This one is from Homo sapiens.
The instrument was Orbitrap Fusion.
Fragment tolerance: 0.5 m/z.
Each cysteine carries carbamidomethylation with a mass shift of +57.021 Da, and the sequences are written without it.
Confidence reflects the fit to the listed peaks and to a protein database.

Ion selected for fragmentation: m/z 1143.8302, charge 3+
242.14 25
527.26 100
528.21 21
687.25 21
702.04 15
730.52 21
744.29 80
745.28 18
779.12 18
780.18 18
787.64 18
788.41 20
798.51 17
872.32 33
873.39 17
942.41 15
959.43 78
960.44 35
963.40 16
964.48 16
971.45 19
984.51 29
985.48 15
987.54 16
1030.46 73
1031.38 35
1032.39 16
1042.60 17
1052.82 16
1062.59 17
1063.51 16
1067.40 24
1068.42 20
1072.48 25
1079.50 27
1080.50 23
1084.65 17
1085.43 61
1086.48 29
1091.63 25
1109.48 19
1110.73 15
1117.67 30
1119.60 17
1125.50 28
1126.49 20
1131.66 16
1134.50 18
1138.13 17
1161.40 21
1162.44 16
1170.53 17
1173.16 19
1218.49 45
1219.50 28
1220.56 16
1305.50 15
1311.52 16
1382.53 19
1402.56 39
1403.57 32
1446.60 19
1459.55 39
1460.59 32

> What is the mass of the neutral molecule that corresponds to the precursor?
The calculation (m/z − 1.00728) × 3 returns 3428.469 Da.

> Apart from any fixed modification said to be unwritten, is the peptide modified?
Yes. Mods: a heavy SILAC label on R35.

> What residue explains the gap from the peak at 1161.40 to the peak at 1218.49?
They sit 57.09 apart, and that matches glycine (G) (residue mass 57.02).

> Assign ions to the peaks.
527.26 = y5; 687.25 = y6; 744.29 = y7; 872.32 = y8; 959.43 = y9; 1030.46 = y10; 1161.40 = y11; 1218.49 = y12; 1305.50 = y13; 1402.56 = y14; 702.04 = y14^2+; 1459.55 = y15; 730.52 = y15^2+; 1173.16 = y24^2+; 242.14 = b2; 984.51 = b10; 1085.43 = b11; 1311.52 = b13; 1382.53 = b14; 942.41 = y9-NH3; 1067.40 = b11-H2O; 1138.13 = parent-H2O^3+; 528.21 = y5 isotope; 745.28 = y7 isotope; 873.39 = y8 isotope; 960.44 = y9 isotope; 985.48 = b10 isotope; 1031.38 = y10 isotope; 1086.48 = b11 isotope; 1162.44 = y11 isotope; 1219.50 = y12 isotope; 1403.57 = y14 isotope; 1460.59 = y15 isotope

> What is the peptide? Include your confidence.
1) LQGTSSHSADTPEASLDSGEGPSGMASQGCPSASR(+10.01), 99%

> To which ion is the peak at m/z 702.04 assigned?
Peak m/z 702.04 -> y14^2+: the last 14 residues (PSGMASQGCPSASR), charge 2+.

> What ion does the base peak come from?
That peak, m/z 527.26, is y5: the last 5 residues (PSASR), charge 1+.

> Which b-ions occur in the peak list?
b2, b10, b11, b13 and b14.